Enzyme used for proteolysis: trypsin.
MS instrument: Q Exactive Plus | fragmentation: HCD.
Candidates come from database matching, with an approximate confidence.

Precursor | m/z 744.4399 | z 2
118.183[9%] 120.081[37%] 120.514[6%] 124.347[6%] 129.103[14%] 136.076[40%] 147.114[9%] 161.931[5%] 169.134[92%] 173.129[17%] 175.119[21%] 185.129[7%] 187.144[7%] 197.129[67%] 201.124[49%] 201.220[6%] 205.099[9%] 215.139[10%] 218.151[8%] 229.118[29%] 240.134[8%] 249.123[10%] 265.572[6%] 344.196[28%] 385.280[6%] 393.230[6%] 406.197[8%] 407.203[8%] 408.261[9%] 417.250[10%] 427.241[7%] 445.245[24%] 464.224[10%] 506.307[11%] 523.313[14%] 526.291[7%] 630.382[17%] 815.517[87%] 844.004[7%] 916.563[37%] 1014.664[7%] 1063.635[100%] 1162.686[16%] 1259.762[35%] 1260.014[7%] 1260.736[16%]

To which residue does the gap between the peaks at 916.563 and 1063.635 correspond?
Gap: 147.072 | Match: phenylalanine (F) | Residue mass: 147.068

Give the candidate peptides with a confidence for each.
VEPVFTPLVLAFR
Match confidence: confident
Other contenders: n/a

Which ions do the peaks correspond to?
1063.635 (y9), 169.134 (internal-PV-CO), 815.517 (y7), 197.129 (internal-PV), 201.124 (a2), 916.563 (y8), 120.081 (immonium F), 1259.762 (y11), 229.118 (b2), 344.196 (internal-PVF), 445.245 (internal-PVFT), 175.119 (y1), 630.382 (y11++), 1162.686 (y10), 523.313 (y9-H2O++), 506.307 (y4), 249.123 (internal-FT), 408.261 (y7++), 185.129 (internal-LA), 393.230 (y3)

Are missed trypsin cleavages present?
Missed cleavages: none.